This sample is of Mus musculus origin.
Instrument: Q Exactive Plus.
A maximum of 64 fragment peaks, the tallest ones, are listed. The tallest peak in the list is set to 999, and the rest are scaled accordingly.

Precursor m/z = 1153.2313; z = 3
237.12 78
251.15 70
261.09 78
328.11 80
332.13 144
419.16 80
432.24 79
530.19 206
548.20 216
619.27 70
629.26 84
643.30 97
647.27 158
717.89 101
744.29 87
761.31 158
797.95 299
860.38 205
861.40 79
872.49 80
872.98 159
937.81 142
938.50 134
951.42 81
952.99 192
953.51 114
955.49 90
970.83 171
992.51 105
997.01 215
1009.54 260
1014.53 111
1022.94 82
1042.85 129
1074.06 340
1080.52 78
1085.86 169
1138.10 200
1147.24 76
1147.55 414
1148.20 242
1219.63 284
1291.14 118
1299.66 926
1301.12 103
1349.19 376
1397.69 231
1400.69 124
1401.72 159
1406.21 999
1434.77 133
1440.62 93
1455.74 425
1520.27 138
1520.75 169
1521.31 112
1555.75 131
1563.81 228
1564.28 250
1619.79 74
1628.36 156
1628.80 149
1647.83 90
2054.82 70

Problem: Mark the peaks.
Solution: 872.49 y7 | 1434.77 y12 | 717.89 y12^2 | 872.98 y15^2 | 952.99 y16^2 | 1009.54 y17^2 | 1074.06 y18^2 | 1138.10 y19^2 | 1219.63 y20^2 | 1299.66 y21^2 | 1349.19 y22^2 | 1406.21 y23^2 | 1455.74 y24^2 | 1520.27 y25^2 | 1042.85 y26^3 | 1085.86 y27^3 | 332.13 b3 | 419.16 b4 | 548.20 b5 | 647.27 b6 | 761.31 b7 | 860.38 b8 | 1440.62 b12 | 1291.14 y21-NH3^2 | 1397.69 y23-NH3^2 | 1619.79 y27-NH3^2 | 530.19 b5-H2O | 629.26 b6-H2O | 744.29 b7-NH3 | 619.27 a6 | 1147.24 precursor-H2O^3 | 1147.55 precursor-NH3^3 | 261.09 internal ME | 861.40 b8 iso1 | 953.51 y16^2 iso1 | 1520.75 y25^2 iso1

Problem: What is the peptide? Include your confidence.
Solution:
1. AMESEVNVC[Carbamidomethyl]YKELC[Carbamidomethyl]GPRPSHQLLTNQLQR | secure